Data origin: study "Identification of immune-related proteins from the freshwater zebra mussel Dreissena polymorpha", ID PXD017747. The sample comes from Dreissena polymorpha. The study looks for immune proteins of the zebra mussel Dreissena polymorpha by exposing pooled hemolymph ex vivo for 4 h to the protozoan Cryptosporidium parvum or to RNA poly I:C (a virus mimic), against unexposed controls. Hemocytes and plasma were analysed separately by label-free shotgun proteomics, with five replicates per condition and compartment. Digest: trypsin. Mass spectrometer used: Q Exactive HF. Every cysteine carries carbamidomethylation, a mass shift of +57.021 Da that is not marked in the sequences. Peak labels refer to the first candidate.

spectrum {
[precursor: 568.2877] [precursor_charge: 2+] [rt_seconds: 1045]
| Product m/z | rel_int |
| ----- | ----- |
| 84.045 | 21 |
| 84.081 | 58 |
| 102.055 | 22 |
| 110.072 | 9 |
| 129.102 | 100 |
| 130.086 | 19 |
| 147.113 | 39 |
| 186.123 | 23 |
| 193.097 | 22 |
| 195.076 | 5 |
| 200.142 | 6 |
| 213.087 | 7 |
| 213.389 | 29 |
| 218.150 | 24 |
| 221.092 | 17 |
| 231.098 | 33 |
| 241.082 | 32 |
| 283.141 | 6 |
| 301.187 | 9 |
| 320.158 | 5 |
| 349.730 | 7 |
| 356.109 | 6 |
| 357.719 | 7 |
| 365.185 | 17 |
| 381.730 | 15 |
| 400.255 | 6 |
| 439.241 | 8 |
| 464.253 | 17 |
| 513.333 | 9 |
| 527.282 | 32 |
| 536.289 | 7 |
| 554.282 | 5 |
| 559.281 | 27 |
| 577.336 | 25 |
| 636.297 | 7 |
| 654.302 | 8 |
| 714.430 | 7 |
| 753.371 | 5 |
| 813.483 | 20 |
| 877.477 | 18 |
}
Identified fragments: immonium E-H2O at 84.05, immonium K-NH3 at 84.08, a1 at 102.06, y1-H2O at 129.10, y1-NH3 at 130.09, y1 at 147.11, internal GK at 186.12, y2 at 218.15, a2 at 231.10, b2-H2O at 241.08, y3-CH4SO at 301.19, y7-CH4SO++ at 349.73, b3-H2O at 356.11, y3 at 365.19, y7++ at 381.73, y4-CH4SO at 400.26, y8++ at 439.24, y4 at 464.25, p-CH4SO++ at 536.29, p-H2O++ at 559.28, y5 at 577.34, b6-H2O at 654.30, b7-H2O at 753.37, y8-CH4SO at 813.48, y8 at 877.48
Peptide candidates:
#1 EEDGKLVM(ox)AK - 99%
Mods: oxidation on M8 | Calculated monoisotopic mass: 1134.5591 Da | Source protein: Profilin (DPMN_048050, A0A9D4I3M4) | Residues: 80-89 | Species: Dreissena polymorpha | Measured neutral mass: 1134.561 Da